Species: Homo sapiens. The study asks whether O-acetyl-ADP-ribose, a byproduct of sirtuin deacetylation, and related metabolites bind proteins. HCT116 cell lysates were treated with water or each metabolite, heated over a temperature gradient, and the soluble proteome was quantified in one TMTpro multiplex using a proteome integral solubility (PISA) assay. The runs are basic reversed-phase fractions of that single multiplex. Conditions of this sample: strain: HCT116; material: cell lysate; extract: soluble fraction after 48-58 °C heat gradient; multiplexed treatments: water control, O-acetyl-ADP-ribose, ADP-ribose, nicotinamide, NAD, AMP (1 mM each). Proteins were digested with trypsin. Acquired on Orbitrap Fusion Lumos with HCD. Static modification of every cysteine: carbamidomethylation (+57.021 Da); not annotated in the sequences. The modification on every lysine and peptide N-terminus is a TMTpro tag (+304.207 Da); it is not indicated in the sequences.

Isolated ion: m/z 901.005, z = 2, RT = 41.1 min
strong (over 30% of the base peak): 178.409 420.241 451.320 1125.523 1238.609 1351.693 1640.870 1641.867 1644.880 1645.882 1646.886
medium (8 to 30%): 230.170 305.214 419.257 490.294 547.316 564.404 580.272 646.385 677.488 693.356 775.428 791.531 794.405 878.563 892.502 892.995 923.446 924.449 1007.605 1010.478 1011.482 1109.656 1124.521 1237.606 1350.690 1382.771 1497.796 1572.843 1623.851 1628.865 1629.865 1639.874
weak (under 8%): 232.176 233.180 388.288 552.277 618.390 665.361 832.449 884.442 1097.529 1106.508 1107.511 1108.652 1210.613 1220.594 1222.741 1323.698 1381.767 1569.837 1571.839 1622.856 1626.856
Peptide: DCLTESNLIK
Probability: 0.99
PTMs: only the fixed ones; Elemental formula: C65[13C]14H135N15[15N]4O25S; Matched intensity: 32%; Taxon: Homo sapiens; Neutral mass: 1799.995 Da; Residues whose order the peaks leave open: none
Fragment matches: 305.214: tag ion, 420.241: b1, 451.320: y1, 552.277: a2, 564.404: y2, 580.272: b2, 665.361: a3, 677.488: y3, 693.356: b3, 791.531: y4, 794.405: b4, 878.563: y5, 923.446: b5, 924.449: b5 M+1, 1007.605: y6, 1010.478: b6, 1011.482: b6 M+1, 1106.508: b7-H2O, 1108.652: y7, 1124.521: b7, 1237.606: b8, 1350.690: b9, 1381.767: y9